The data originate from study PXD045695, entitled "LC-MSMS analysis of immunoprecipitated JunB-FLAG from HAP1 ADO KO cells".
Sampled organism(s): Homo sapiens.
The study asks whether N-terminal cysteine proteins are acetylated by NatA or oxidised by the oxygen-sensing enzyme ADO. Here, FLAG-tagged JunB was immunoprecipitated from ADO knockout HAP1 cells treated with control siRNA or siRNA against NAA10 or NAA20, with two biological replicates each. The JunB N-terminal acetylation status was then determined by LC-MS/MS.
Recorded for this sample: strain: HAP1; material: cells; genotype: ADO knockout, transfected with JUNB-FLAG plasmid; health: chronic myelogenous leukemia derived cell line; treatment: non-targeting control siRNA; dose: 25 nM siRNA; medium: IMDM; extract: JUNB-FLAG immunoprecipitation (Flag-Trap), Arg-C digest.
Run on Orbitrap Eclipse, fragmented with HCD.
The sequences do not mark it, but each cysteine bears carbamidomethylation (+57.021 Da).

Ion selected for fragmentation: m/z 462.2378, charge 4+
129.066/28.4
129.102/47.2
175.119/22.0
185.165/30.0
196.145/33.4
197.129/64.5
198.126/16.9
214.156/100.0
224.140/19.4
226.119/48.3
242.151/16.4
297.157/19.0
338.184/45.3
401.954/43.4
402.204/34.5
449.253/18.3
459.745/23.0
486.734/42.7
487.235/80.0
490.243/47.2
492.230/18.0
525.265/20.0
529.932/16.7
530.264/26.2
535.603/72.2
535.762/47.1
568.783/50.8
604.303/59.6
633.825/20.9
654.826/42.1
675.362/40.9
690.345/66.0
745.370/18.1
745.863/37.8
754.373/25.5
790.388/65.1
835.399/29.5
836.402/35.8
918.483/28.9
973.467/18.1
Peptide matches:
#1 QIPQATASMKDGKWER (very high, 99%)
Modified residues: none
Formula: C79H128N24O25S
Calculated mass: 1844.9203 Da
Precursor mass error: +1.0 ppm
Bond coverage: 12 of 15
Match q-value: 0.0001
Protein: D-3-phosphoglycerate dehydrogenase (PHGDH, O43175)
Organism: Homo sapiens
Order taken from the database: Q1-I2, G12-K13, W14-E15
Annotation: 175.119 = y1 +R; 490.243 = y3 +WE; 675.362 = y5 +GK; 338.184 = y5++; 790.388 = y6 +D; 918.483 = y7 +K; 459.745 = y7++; 525.265 = y8++ +M; 568.783 = y9++ +S; 604.303 = y10++ +A; 654.826 = y11++ +T; 690.345 = y12++ +A; 754.373 = y13++ +Q; 535.603 = y14+++ +P; 401.954 = y14++++; 242.151 = b2 +QI; 745.370 = y13-H2O++; 745.863 = y13-NH3++; 224.140 = b2-H2O; 449.253 = b4-H2O; 214.156 = a2; 198.126 = int PQ-CO; 226.119 = int PQ; 297.157 = int PQA; 487.235 = int DGKW; 402.204 = y14++++ 13C